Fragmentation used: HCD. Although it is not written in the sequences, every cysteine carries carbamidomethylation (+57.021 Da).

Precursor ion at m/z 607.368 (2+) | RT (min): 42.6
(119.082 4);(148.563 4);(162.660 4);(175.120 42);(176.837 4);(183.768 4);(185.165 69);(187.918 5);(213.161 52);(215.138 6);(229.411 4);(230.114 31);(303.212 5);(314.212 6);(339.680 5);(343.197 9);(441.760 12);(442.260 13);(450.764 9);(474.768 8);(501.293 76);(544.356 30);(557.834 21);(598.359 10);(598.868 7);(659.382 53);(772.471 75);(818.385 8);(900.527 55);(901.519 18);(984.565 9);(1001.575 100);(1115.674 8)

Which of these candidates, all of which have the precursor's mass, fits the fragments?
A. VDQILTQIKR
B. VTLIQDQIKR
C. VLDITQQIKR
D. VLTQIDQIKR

Pick D, VLTQIDQIKR. Looking at matched b and y ions, we get 4 for A, 8 for B, 7 for C and 13 for D.

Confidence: 0.99
Fragment matches: y8+ at 1001.575, y8++ at 501.293, y6+ at 772.471, a2+ at 185.165, y7+ at 900.527, y5+ at 659.382, b2+ at 213.161, y1+ at 175.120, int. TQ at 230.114, y4+ at 544.356, y9++ at 557.834, b4+ at 442.260, y7-H2O++ at 441.760, prec-H2O++ at 598.359, int. LTQ at 343.197, y8-NH3+ at 984.565, y7++ at 450.764, int. LT at 215.138, b3+ at 314.212, y2+ at 303.212